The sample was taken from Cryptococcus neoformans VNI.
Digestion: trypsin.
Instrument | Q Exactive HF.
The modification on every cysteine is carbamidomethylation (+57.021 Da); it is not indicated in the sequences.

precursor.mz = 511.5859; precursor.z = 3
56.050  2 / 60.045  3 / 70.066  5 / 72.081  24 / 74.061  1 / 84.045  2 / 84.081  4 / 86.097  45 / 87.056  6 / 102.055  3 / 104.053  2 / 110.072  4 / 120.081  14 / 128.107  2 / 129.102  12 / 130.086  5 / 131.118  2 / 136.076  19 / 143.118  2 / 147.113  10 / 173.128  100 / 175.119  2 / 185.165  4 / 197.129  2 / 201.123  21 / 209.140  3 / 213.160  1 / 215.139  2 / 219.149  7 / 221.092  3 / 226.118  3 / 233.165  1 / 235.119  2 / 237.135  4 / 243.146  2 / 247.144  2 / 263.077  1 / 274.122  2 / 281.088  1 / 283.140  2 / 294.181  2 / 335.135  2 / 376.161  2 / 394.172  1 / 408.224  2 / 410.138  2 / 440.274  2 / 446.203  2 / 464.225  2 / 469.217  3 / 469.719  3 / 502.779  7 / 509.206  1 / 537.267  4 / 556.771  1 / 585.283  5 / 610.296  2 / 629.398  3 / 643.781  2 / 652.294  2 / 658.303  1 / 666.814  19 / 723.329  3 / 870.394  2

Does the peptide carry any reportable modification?
Modifications to report: none.

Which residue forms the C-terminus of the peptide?
Lysine (K).

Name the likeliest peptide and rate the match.
SIYGNKFADENFK - confident, 99%

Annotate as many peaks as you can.
y1 147.113
y1++ 74.061
y2 294.181
y3 408.224
y4 537.267
y5 652.294
y6 723.329
y7 870.394
y9++ 556.771
y10++ 585.283
y11++ 666.814
b2 201.123
y1-H2O 129.102
y1-NH3 130.086
y11-NH3++ 658.303
a1 60.045
a2 173.128
internal YG 221.092
internal NK 243.146
internal YGN 335.135
immonium E-H2O 84.045
immonium K-NH3 84.081
immonium L/I 86.097
immonium N 87.056
immonium E 102.055
immonium F 120.081
immonium Y 136.076

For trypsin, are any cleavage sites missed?
Number missed: 1, directly after K6.